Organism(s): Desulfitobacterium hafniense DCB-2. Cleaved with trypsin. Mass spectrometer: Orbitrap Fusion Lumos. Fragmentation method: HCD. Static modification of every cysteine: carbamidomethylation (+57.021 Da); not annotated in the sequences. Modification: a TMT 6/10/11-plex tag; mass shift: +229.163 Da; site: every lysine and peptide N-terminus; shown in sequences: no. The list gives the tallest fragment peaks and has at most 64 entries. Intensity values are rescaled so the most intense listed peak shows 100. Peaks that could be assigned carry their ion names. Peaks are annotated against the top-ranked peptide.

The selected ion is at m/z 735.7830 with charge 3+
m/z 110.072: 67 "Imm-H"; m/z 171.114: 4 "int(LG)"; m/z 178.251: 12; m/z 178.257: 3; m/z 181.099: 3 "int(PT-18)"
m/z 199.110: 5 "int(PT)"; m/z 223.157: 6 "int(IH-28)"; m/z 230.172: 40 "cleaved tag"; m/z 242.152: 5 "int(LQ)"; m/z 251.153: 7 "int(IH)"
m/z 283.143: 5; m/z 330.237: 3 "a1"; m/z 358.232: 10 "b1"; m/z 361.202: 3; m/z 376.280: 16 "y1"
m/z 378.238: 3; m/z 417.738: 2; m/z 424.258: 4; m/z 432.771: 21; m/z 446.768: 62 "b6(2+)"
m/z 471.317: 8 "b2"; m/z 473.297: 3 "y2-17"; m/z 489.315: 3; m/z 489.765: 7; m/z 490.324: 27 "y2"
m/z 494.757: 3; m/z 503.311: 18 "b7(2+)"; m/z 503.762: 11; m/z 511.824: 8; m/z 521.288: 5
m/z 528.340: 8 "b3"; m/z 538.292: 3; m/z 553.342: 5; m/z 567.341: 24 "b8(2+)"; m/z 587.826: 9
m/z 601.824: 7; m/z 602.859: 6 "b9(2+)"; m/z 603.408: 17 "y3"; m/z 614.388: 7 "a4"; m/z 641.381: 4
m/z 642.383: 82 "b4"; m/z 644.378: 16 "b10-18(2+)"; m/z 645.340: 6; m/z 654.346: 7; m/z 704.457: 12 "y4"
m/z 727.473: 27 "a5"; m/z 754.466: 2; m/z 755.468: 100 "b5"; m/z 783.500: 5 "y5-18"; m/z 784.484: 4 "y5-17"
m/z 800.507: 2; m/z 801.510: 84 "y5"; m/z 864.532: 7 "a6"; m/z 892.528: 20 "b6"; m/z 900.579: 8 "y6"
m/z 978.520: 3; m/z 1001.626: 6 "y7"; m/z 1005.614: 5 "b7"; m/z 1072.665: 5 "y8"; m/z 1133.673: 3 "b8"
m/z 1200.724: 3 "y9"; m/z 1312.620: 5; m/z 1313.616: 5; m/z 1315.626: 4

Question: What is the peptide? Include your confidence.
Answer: QLGNIHLQATVPTINK
Confidence: 0.99

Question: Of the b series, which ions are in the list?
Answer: b1, b2, b3, b4, b5, b6, b7, b8 and b9.

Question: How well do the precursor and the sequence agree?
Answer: Using the theoretical m/z of 735.7755, one obtains an error of +10.2 ppm.

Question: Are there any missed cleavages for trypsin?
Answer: Missed cleavages: none.